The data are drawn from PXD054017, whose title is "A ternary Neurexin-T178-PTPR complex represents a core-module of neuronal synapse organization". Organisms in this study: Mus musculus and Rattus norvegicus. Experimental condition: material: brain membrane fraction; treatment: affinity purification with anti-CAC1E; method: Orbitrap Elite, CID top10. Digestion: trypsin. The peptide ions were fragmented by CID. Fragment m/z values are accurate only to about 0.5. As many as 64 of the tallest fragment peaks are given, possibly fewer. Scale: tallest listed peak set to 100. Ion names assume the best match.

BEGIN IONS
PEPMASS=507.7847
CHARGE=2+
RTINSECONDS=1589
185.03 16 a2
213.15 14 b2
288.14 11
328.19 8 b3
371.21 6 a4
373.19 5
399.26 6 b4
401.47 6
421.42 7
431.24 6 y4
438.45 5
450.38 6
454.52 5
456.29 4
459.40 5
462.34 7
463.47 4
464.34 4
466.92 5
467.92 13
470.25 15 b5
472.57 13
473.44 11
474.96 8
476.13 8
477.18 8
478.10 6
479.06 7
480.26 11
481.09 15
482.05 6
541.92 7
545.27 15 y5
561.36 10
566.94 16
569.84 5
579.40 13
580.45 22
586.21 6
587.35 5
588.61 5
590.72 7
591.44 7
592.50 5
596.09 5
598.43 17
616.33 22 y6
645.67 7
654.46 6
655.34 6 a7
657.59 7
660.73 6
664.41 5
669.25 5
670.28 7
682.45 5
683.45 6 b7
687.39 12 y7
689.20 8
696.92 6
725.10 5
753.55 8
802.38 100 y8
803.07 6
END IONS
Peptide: LVDAANVNAK
Posterior probability: 0.99
PTMs: none
Chemical formula: C43H75N13O15
Calculated monoisotopic mass: 1013.5506 Da
Bonds covered: 6 of 9
Stretches of unproven order: L1-V2, N8-K10